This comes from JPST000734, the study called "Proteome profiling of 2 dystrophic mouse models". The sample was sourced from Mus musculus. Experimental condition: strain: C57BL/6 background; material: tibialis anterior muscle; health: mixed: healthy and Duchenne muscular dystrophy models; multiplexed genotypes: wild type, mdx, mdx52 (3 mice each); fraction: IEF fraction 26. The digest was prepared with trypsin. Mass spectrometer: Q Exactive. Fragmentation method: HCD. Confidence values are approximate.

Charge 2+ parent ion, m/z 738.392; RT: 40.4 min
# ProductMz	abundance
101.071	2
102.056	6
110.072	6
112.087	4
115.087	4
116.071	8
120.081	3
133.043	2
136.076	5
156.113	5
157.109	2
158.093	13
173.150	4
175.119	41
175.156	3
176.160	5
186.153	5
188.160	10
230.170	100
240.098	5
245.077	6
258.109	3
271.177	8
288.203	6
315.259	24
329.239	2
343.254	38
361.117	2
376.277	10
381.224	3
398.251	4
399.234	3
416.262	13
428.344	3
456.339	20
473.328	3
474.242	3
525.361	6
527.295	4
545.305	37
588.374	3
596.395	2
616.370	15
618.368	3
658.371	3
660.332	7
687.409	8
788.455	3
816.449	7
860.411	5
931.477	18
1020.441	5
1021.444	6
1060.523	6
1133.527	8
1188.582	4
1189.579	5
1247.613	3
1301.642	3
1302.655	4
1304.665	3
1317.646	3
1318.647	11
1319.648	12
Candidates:
1) [+229.1629]-LLC[+57.0215]AEDEQIR 99%
Modified residues: a TMT 6/10/11-plex tag on the N-terminus and carbamidomethylation on C3 | Calculated monoisotopic mass: 1474.7653 Da | Backbone bonds with an ion: 9 of 9 | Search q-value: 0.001 | From protein: Growth factor receptor-bound protein 10 (Grb10, Q60760) | Measured neutral mass: 1474.769 Da
Matched peaks: tag ion 230.17 | y1 175.12 | b1 343.25 | y4 545.31 | a1 315.26 | b2 456.34 | b6 931.48 | b3 616.37 | y3 416.26 | y1-NH3 158.09 | y2-NH3 271.18 | y9 1133.53 | b4 687.41 | b5 816.45 | y5 660.33 | internal ED 245.08 | y2 288.20 | immonium E 102.06 | b7 1060.52 | y8 isotope 1021.44 | b8 isotope 1189.58 | y8 1020.44 | y7 860.41 | internal EQ-H2O 240.10 | immonium R-NH3 112.09 | b8 1188.58 | y4-H2O 527.30 | y3-H2O 398.25 | a2 428.34 | y3-NH3 399.23 | a5 788.46 | internal EQ 258.11 | a3 588.37 | immonium C(cam) 133.04 | immonium Q 101.07 | internal C[+57.0215]AE 361.12 | y1-H2O 157.11